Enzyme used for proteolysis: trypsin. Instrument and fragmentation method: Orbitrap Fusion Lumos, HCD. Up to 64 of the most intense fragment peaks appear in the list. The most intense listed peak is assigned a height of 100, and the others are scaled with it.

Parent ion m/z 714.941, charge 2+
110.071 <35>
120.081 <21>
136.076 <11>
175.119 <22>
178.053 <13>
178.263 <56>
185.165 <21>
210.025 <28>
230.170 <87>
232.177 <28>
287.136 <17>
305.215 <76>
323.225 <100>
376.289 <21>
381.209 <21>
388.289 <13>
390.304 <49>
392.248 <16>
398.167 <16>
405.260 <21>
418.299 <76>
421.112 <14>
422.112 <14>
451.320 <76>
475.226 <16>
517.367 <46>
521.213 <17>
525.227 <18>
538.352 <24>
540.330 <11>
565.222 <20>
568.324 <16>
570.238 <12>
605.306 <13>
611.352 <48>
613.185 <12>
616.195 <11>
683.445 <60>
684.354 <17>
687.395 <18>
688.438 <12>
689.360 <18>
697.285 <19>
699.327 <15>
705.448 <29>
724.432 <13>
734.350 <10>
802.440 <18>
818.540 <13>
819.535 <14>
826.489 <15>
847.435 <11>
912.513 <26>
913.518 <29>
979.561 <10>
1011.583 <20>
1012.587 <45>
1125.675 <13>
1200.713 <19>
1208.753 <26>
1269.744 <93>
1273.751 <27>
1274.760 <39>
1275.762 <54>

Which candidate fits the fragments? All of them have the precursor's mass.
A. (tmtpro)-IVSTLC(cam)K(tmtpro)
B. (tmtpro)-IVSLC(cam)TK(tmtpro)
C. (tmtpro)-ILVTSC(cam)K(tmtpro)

A fits best.

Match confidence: 95%
Labelled peaks:
m/z 451.320: y1
m/z 611.352: y2
m/z 724.432: y3
m/z 912.513: y5
m/z 1011.583: y6
m/z 418.299: b1
m/z 517.367: b2
m/z 705.448: b4
m/z 818.540: b5
m/z 390.304: a1
m/z 305.215: whole tag
m/z 913.518: y5 isotope